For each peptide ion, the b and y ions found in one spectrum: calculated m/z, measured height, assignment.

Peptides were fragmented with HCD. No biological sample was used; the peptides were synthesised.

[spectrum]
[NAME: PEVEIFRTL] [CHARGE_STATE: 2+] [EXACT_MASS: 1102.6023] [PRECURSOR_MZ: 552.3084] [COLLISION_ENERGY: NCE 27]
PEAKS
132.102, 0.080 "y1";
227.103, 1.000 "b2";
326.171, 0.280 "b3";
389.251, 0.080 "y3";
455.214, 0.210 "b4";
486.761, 0.140 "b8(2+)";
536.319, 0.320 "y4";
649.403, 0.230 "y5";
778.446, 0.510 "y6";
877.514, 0.850 "y7";
972.515, 0.060 "b8";
1006.557, 0.250 "y8"

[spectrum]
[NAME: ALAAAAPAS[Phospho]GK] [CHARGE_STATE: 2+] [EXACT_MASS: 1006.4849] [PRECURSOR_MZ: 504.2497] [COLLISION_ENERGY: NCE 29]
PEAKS
147.113, 0.050 "y1";
185.128, 1.000 "b2";
204.134, 0.020 "y2";
256.166, 0.690 "b3";
270.115, 0.050 "y5(2+)";
327.203, 0.230 "b4";
371.133, 0.040 "y3";
376.671, 0.010 "y8(2+)";
398.240, 0.150 "b5";
442.170, 0.010 "y4";
469.277, 0.030 "b6";
539.223, 0.710 "y5";
610.260, 0.440 "y6";
681.297, 0.520 "y7";
752.334, 0.410 "y8";
823.371, 0.570 "y9"

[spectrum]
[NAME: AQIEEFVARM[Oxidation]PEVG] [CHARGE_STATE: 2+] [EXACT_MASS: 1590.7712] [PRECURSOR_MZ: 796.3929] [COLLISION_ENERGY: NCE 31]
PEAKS
175.108, 0.040 "y2";
200.103, 1.000 "b2";
304.150, 0.010 "y3";
313.187, 0.200 "b3";
401.203, 0.180 "y4";
442.230, 0.090 "b4";
522.777, 0.030 "b9(2+)";
548.238, 0.050 "y5";
571.272, 0.070 "b5";
596.295, 0.040 "b10(2+)";
704.340, 0.170 "y6";
709.343, 0.030 "b12(2+)";
718.341, 0.060 "b6";
775.377, 0.260 "y7";
817.409, 0.030 "b7";
874.445, 0.160 "y8";
888.446, 0.020 "b8";
1021.514, 0.160 "y9";
1044.547, 0.140 "b9";
1150.556, 0.140 "y10";
1191.583, 0.160 "b10";
1279.599, 0.190 "y11";
1392.683, 0.100 "y12";
1417.678, 0.020 "b12"

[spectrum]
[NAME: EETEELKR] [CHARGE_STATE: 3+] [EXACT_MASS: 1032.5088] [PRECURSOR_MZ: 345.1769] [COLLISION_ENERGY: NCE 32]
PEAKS
152.111, 0.080 "y2(2+)";
175.119, 0.670 "y1";
208.653, 0.160 "y3(2+)";
259.092, 0.090 "b2";
303.214, 0.520 "y2";
388.219, 0.250 "y6(2+)";
416.298, 0.660 "y3";
545.341, 1.000 "y4";
674.383, 0.390 "y5"

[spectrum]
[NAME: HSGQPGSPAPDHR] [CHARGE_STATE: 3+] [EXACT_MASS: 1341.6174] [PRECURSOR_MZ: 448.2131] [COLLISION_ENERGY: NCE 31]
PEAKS
175.119, 0.150 "y1";
205.593, 0.020 "b4(2+)";
225.098, 0.120 "b2";
254.119, 0.070 "b5(2+)";
262.632, 0.250 "y4(2+)";
282.120, 0.030 "b3";
282.630, 0.070 "b6(2+)";
298.151, 0.020 "y5(2+)";
312.178, 1.000 "y2";
326.146, 0.060 "b7(2+)";
346.677, 0.140 "y6(2+)";
390.193, 0.020 "y7(2+)";
410.178, 0.700 "b4";
427.205, 0.060 "y3";
467.230, 0.020 "y9(2+)";
507.231, 0.050 "b5";
524.258, 0.720 "y4";
564.253, 0.170 "b6";
595.295, 0.190 "y5";
651.284, 0.170 "b7";
692.347, 0.530 "y6";
779.379, 0.060 "y7";
819.374, 0.020 "b9";
836.401, 0.030 "y8"

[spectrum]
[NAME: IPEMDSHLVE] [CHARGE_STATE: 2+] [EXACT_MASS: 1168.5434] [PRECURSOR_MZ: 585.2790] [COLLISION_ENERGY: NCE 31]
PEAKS
148.060, 0.080 "y1";
211.144, 0.100 "b2";
247.129, 0.200 "y2";
340.187, 0.040 "b3";
360.213, 0.020 "y3";
405.676, 0.690 "b7(2+)";
462.218, 0.310 "b8(2+)";
497.272, 0.030 "y4";
511.752, 0.110 "b9(2+)";
528.737, 1.000 "y9(2+)";
586.254, 0.020 "b5";
699.331, 0.070 "y6";
810.345, 0.330 "b7";
830.371, 0.130 "y7";
923.429, 0.080 "b8";
959.414, 0.120 "y8";
1056.467, 0.150 "y9"

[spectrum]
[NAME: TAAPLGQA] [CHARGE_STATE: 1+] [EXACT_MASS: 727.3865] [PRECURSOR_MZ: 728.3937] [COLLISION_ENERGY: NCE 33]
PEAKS
173.092, 0.070 "b2";
218.114, 0.060 "y2";
244.129, 0.080 "b3";
275.135, 0.160 "y3";
341.182, 0.110 "b4";
388.219, 0.050 "y4";
454.266, 0.030 "b5";
485.272, 1.000 "y5";
511.287, 0.070 "b6";
556.309, 0.210 "y6";
639.346, 0.030 "b7"

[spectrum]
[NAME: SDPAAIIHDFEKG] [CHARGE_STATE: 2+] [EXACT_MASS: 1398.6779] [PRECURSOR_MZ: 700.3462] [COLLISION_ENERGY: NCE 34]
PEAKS
203.066, 0.239 "b2";
204.134, 0.880 "y2";
300.119, 0.284 "b3";
333.177, 0.119 "y3";
366.669, 0.060 "y6(2+)";
371.156, 0.582 "b4";
442.193, 0.716 "b5";
479.753, 0.075 "y8(2+)";
480.245, 0.343 "y4";
515.272, 0.134 "y9(2+)";
550.790, 0.179 "y10(2+)";
555.277, 0.299 "b6";
595.272, 0.418 "y5";
599.317, 0.985 "y11(2+)";
732.331, 1.000 "y6";
805.420, 0.075 "b8";
845.415, 0.985 "y7";
920.447, 0.119 "b9";
958.499, 0.672 "y8";
1029.536, 0.612 "y9";
1067.516, 0.060 "b10";
1100.573, 0.448 "y10";
1196.558, 0.060 "b11";
1197.626, 0.254 "y11"

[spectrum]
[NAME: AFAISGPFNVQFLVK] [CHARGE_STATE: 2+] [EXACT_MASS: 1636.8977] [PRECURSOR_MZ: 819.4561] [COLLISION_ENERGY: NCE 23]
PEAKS
147.113, 0.140 "y1";
219.113, 0.230 "b2";
246.181, 0.080 "y2";
290.150, 0.910 "b3";
359.265, 0.060 "y3";
403.234, 0.320 "b4";
490.266, 0.240 "b5";
506.334, 0.080 "y4";
546.316, 0.040 "y9(2+)";
547.287, 0.140 "b6";
574.827, 0.060 "y10(2+)";
618.343, 0.130 "y11(2+)";
634.392, 0.090 "y5";
674.885, 0.260 "y12(2+)";
710.403, 0.140 "y13(2+)";
733.461, 0.040 "y6";
783.938, 0.020 "y14(2+)";
791.409, 0.020 "b8";
847.504, 0.060 "y7";
905.452, 0.020 "b9";
994.572, 0.010 "y8";
1004.520, 0.040 "b10";
1091.625, 0.450 "y9";
1132.579, 0.020 "b11";
1148.646, 0.590 "y10";
1235.678, 1.000 "y11";
1279.647, 0.030 "b12";
1348.762, 0.080 "y12";
1392.731, 0.020 "b13";
1419.799, 0.040 "y13";
1491.799, 0.030 "b14"

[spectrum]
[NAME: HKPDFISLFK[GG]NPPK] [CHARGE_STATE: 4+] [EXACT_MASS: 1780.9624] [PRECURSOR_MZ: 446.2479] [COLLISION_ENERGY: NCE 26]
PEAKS
147.113, 0.100 "y1";
171.113, 0.040 "y3(2+)";
228.134, 0.020 "y4(2+)";
239.624, 0.050 "b4(2+)";
244.166, 0.320 "y2";
266.161, 0.080 "b2";
313.158, 0.050 "b5(2+)";
341.218, 1.000 "y3";
349.203, 0.060 "y5(2+)";
369.700, 0.120 "b6(2+)";
413.216, 0.180 "b7(2+)";
422.737, 0.080 "y6(2+)";
443.243, 0.110 "b10(3+)";
455.261, 0.320 "y4";
469.758, 0.220 "b8(2+)";
478.241, 0.060 "b4";
479.279, 0.030 "y7(2+)";
481.258, 0.080 "b11(3+)";
506.277, 0.010 "y12(3+)";
513.609, 0.010 "b12(3+)";
522.795, 0.050 "y8(2+)";
543.293, 0.100 "b9(2+)";
625.309, 0.080 "b5";
652.872, 0.010 "y10(2+)";
664.362, 0.100 "b10(2+)";
697.399, 0.130 "y5";
710.385, 0.020 "y11(2+)";
721.383, 0.050 "b11(2+)";
738.393, 0.060 "b6";
825.425, 0.080 "b7";
844.468, 0.050 "y6";
938.509, 0.060 "b8";
1085.578, 0.020 "b9"

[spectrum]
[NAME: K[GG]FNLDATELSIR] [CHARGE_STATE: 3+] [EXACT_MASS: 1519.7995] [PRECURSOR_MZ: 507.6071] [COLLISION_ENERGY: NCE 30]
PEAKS
175.119, 0.190 "y1";
244.663, 0.030 "y4(2+)";
288.203, 0.110 "y2";
309.174, 0.010 "b4(2+)";
359.708, 0.040 "y6(2+)";
366.687, 0.080 "b5(2+)";
375.235, 0.590 "y3";
390.214, 0.110 "b2";
402.206, 0.020 "b6(2+)";
452.730, 0.050 "b7(2+)";
488.319, 1.000 "y4";
504.257, 0.260 "b3";
617.362, 0.850 "y5";
718.409, 0.340 "y6";
732.367, 0.260 "b5";
789.446, 0.210 "y7";
803.405, 0.240 "b6";
904.473, 0.120 "y8";
1033.495, 0.070 "b8"

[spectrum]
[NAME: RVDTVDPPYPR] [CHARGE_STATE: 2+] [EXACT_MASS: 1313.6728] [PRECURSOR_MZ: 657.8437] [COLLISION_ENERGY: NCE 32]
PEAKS
272.172, 0.010 "y2";
371.204, 0.070 "b3";
472.251, 0.010 "b4";
571.320, 0.010 "b5";
629.341, 1.000 "y5";
686.347, 0.800 "b6"

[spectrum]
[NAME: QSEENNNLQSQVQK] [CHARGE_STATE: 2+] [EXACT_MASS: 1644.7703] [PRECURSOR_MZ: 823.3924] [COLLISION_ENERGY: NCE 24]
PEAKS
147.113, 0.340 "y1";
216.098, 0.210 "b2";
275.171, 0.530 "y2";
345.140, 0.130 "b3";
374.240, 0.420 "y3";
474.183, 0.120 "b4";
502.298, 0.230 "y4";
529.783, 0.010 "y9(2+)";
586.805, 0.050 "y10(2+)";
588.226, 0.080 "b5";
589.330, 1.000 "y5";
651.326, 0.050 "y11(2+)";
702.269, 0.050 "b6";
715.847, 0.100 "y12(2+)";
717.389, 0.700 "y6";
759.363, 0.070 "y13(2+)";
816.312, 0.060 "b7";
830.473, 0.380 "y7";
929.396, 0.080 "b8";
944.516, 0.340 "y8";
1057.454, 0.090 "b9";
1058.559, 0.260 "y9";
1144.487, 0.020 "b10";
1172.602, 0.290 "y10";
1272.545, 0.040 "b11";
1301.644, 0.170 "y11";
1371.614, 0.070 "b12";
1430.687, 0.120 "y12";
1499.672, 0.040 "b13";
1517.719, 0.030 "y13"

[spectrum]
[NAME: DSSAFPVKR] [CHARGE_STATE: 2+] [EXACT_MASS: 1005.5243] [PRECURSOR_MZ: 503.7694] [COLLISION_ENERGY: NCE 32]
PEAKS
175.119, 0.120 "y1";
203.066, 0.110 "b2";
250.171, 0.070 "y4(2+)";
290.098, 0.060 "b3";
303.214, 0.020 "y2";
323.705, 0.110 "y5(2+)";
359.224, 0.030 "y6(2+)";
361.135, 0.100 "b4";
402.282, 0.030 "y3";
402.740, 0.140 "y7(2+)";
446.256, 0.070 "y8(2+)";
499.335, 1.000 "y4";
508.204, 0.020 "b5";
646.404, 0.480 "y5";
717.441, 0.280 "y6";
804.473, 0.260 "y7"